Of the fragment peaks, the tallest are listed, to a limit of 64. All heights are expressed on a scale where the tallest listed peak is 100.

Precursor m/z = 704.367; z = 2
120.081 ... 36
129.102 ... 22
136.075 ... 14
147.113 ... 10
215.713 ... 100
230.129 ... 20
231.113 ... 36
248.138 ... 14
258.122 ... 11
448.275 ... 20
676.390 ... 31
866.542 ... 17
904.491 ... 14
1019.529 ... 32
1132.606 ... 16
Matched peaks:
147.113: y1
448.275: y4
676.390: y6
904.491: y8
1019.529: y9
1132.606: y10
129.102: y1-H2O
258.122: b2-H2O
248.138: a2
120.081: immonium F
Best match: QFLDDIVETSLK
Match confidence: 0.90
PTMs: none
Intensity explained: 52%
Cleavages seen: 6 of 11
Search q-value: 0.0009
Source protein: Phosphate import ATP-binding protein PstB 2 (pstB2, Q8DU23)
Residues: 134-145
Taxon: Streptococcus mutans
Order not fixed by the main ion series: Q1-F2, D5-I6, V7-E8, T9-L11

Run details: This one is from Streptococcus mutans serotype C. Experimental condition: material: cytoplasmic membrane; medium: Terleckyj defined medium; genotype: sfp deletion. The enzyme used for digestion was trypsin. Acquisition was done on Q Exactive HF.